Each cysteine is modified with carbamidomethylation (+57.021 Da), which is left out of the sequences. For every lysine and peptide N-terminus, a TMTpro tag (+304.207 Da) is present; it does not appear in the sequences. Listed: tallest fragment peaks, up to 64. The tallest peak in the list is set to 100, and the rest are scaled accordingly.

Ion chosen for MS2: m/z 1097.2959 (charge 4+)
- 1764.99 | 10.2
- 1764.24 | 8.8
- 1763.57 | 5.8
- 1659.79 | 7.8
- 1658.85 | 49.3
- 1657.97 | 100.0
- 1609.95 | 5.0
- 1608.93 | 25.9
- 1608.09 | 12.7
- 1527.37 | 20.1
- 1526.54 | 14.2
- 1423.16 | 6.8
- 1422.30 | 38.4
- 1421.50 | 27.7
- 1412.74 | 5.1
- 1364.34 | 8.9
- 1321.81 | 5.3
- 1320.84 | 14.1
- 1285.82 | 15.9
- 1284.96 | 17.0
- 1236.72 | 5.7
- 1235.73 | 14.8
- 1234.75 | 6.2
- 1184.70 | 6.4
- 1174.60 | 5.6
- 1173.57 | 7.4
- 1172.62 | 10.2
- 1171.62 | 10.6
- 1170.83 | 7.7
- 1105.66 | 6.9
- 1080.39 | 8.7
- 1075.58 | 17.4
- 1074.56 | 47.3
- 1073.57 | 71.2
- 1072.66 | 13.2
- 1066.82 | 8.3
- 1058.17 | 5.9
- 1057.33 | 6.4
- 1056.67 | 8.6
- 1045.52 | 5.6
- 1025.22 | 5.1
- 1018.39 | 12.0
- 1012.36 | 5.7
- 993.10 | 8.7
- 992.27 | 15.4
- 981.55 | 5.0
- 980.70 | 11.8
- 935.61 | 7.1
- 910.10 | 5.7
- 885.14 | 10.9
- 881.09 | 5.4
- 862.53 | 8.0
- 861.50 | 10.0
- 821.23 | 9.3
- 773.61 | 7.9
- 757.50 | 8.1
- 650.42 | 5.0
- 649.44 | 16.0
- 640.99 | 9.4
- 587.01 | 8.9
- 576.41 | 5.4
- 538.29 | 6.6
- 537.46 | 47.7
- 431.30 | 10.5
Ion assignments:
649.44 → y3 +PTK
861.50 → y5 +PD
431.30 → y5++
1073.57 → y7 +PD
537.46 → y7++
587.01 → y8++ +V
773.61 → y11++ +PLY
910.10 → y14++ +ASD
1080.39 → y17++ +LEV
576.41 → b7++
640.99 → b8++ +E
821.23 → b11++ +TMQ
885.14 → b12++ +Q
935.61 → b13++ +T
992.27 → b14++ +I
1170.83 → b17++ +EDL
1284.96 → b19++ +EV
1421.50 → b22++ +ASD
1526.54 → b24++ +PL
1608.09 → b25++ +Y
1763.57 → b28++ +VPD
1056.67 → b15++ or y7-NH3
650.42 → y3 isotope
1074.56 → y7 isotope
Candidate: REMDSDIETMQQTIEDLEVASDPLYVPDPDPTK
Chance of being right: 99%
Also possible: none in contention
PTMs: only the fixed ones; From protein: DCC-interacting protein 13-alpha (APPL1, Q9UKG1); Residues: 238-270; Order not fixed by the main ion series: R1-I7, T9-Q11, E15-D16, E18-V19, A20-D22, P23-L24, P27-D28, P29-D30, P31-K33

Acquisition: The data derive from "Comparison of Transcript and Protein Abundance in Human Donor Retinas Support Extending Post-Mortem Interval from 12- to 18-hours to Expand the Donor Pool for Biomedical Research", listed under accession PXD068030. In terms of species, the sample is from Homo sapiens. Conditions of this sample: material: retina (macular punch inferior to fovea); mixed in multiplex: post-mortem interval 12 h and 18 h, 7 donors; fraction: high pH fraction 21% acetonitrile. The digesting enzyme was trypsin. Instrument and fragmentation method: Orbitrap Eclipse, CID. Fragment masses are of low resolution, good to about 0.5 m/z.